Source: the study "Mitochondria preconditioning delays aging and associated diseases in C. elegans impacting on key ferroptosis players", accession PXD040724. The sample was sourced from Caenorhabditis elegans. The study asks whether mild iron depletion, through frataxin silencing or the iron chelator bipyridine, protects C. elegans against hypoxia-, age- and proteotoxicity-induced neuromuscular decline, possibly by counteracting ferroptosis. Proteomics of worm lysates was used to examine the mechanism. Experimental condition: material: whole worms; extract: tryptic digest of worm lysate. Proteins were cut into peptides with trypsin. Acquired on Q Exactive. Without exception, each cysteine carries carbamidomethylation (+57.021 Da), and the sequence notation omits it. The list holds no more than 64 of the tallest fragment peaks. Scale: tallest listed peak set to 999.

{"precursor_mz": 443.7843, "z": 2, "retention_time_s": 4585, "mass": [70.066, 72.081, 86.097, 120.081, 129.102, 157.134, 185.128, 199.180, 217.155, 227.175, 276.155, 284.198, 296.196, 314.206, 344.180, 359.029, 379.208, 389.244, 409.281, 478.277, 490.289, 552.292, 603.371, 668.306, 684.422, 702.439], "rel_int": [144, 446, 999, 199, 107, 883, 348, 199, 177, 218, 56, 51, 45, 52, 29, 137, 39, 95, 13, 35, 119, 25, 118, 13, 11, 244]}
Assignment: AIVLTLEK - high, 99%
Theoretical neutral mass: 885.5535 Da
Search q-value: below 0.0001
Taxon: Caenorhabditis elegans
Marked peaks: 72.081 imm(V) | 86.097 imm(L/I) | 129.102 y1-H2O | 157.134 a2 | 185.128 b2 | 276.155 y2 | 284.198 b3 | 296.196 internal VLT-H2O | 314.206 internal VLT | 344.180 internal TLE | 490.289 y4 | 603.371 y5 | 702.439 y6